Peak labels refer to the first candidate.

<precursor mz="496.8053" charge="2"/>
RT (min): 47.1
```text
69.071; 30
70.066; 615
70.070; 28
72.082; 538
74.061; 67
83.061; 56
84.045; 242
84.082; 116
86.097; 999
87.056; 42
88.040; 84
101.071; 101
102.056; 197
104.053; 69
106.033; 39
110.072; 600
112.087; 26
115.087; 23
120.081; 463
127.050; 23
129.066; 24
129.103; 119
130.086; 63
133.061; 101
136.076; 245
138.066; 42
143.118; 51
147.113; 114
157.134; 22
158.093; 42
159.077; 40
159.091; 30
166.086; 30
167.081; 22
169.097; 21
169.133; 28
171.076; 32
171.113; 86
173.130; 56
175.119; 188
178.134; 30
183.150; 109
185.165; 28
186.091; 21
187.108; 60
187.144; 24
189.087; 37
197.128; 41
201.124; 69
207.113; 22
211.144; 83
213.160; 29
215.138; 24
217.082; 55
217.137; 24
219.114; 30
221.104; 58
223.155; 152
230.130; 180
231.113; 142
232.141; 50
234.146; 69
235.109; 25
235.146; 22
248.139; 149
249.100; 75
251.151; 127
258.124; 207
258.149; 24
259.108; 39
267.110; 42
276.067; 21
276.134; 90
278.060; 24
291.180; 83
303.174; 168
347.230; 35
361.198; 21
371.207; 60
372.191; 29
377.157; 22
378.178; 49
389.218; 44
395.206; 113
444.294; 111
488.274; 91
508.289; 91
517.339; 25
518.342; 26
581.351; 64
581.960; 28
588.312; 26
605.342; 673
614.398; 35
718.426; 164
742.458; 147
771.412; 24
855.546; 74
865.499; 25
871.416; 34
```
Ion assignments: immonium L/I at 86.097; immonium H at 110.072; immonium V at 72.082; immonium Q-NH3 at 84.045; y1 at 175.119; a2 at 223.155; y6 at 742.458; b2 at 251.151; immonium Q at 101.071; y7 at 855.546; y1-NH3 at 158.093; immonium N at 87.056; y5 at 614.398; immonium R-NH3 at 112.087; b3-H2O at 361.198
Proposed sequence: HLQLVNIR
Conf.: low, 50%
Lower-ranked matches: n/a
Neutral mass: 991.596 Da

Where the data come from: Peptides were generated by digestion with trypsin. Fragmentation used: HCD.